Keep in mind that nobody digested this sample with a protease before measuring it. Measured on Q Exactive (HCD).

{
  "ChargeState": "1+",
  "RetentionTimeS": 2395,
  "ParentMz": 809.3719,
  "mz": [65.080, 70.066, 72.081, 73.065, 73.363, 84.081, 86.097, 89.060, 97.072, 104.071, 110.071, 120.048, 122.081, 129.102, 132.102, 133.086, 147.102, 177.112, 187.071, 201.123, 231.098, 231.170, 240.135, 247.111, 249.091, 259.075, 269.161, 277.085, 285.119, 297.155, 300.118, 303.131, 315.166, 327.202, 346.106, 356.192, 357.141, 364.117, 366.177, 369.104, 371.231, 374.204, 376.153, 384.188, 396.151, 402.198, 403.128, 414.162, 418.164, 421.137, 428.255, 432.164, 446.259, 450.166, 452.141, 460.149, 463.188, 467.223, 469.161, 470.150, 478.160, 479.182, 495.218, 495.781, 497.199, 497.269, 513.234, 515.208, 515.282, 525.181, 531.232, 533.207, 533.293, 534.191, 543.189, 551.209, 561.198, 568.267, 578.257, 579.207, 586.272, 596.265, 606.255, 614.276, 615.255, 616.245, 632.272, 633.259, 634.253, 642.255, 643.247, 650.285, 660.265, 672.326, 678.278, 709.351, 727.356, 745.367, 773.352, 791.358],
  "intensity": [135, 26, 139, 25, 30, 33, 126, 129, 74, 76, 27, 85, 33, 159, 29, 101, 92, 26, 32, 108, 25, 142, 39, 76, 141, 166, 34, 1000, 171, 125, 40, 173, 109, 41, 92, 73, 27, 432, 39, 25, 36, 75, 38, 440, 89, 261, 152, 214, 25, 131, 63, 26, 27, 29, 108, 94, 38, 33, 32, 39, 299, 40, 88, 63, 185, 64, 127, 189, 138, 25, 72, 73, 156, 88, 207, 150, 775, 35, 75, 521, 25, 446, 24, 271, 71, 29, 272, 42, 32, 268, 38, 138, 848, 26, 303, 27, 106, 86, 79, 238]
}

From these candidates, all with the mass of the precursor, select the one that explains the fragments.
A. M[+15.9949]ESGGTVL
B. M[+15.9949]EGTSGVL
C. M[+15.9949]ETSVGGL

Answer: A

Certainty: almost certain, 99%
Annotation:
* 72.081 = immonium V
* 86.097 = immonium L/I
* 120.048 = a1
* 132.102 = y1
* 201.123 = internal TV
* 231.170 = y2
* 249.091 = a2
* 277.085 = b2
* 300.118 = b3-CH4SO
* 303.131 = internal SGGT
* 315.166 = internal GGTV
* 357.141 = b4-CH4SO
* 364.117 = b3
* 371.231 = y4-H2O
* 403.128 = b4-H2O
* 414.162 = b5-CH4SO
* 421.137 = b4
* 428.255 = y5-H2O
* 446.259 = y5
* 450.166 = a5
* 460.149 = b5-H2O
* 478.160 = b5
* 515.208 = b6-CH4SO
* 515.282 = y6-H2O
* 533.293 = y6
* 551.209 = a6
* 561.198 = b6-H2O
* 579.207 = b6
* 614.276 = b7-CH4SO
* 650.285 = a7
* 660.265 = b7-H2O
* 678.278 = b7
* 745.367 = precursor-CH4SO
* 791.358 = precursor-H2O